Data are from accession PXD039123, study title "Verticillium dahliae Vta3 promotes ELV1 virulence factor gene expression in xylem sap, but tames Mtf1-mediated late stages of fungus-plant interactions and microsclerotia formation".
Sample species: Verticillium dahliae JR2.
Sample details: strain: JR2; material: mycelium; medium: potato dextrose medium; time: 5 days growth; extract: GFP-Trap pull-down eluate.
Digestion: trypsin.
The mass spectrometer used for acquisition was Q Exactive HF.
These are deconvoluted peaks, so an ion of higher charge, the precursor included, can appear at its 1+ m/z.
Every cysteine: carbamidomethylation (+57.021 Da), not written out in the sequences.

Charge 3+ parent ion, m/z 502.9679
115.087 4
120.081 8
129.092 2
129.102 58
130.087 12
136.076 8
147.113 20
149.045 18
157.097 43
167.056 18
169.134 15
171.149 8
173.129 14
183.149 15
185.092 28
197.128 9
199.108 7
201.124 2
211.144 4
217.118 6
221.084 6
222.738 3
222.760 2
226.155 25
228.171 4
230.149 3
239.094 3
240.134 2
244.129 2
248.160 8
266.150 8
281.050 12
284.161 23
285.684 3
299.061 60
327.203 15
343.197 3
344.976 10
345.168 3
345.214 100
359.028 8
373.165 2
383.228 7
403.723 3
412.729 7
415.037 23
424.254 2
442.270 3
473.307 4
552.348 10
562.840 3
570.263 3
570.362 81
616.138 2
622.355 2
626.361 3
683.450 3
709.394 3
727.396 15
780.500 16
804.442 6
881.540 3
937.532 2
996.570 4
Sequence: SPVVKDTPLPKPTK (0.99)
Modified residues: none
Monoisotopic mass: 1505.8817 Da
Precursor mass error: +0.1 ppm
Intensity explained: 70%
Bonds covered: 12 of 13
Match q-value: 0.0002
Measured neutral mass: 1505.882 Da
Matched peaks:
* 129.10 = y1-H2O
* 130.09 = y1-NH3
* 147.11 = y1
* 157.10 = a2
* 169.13 = int. PV-CO
* 183.15 = int. PL-CO
* 185.09 = b2
* 197.13 = int. PV
* 199.11 = int. TP
* 211.14 = int. PL
* 226.16 = int. PK
* 228.17 = int. VK
* 230.15 = y2-H2O
* 244.13 = int. KD
* 248.16 = y2
* 266.15 = b3-H2O
* 284.16 = b3
* 285.68 = y5(2+)
* 327.20 = y3-H2O
* 343.20 = int. VKD
* 345.21 = y3
* 383.23 = b4
* 403.72 = b8-H2O(2+)
* 412.73 = b8(2+)
* 424.25 = int. PKPT
* 473.31 = y4
* 552.35 = y5-H2O
* 562.84 = y10(2+)
* 570.36 = y5
* 626.36 = b6
* 683.45 = y6
* 709.39 = b7-H2O
* 727.40 = b7
* 780.50 = y7
* 881.54 = y8
* 937.53 = b9
* 996.57 = y9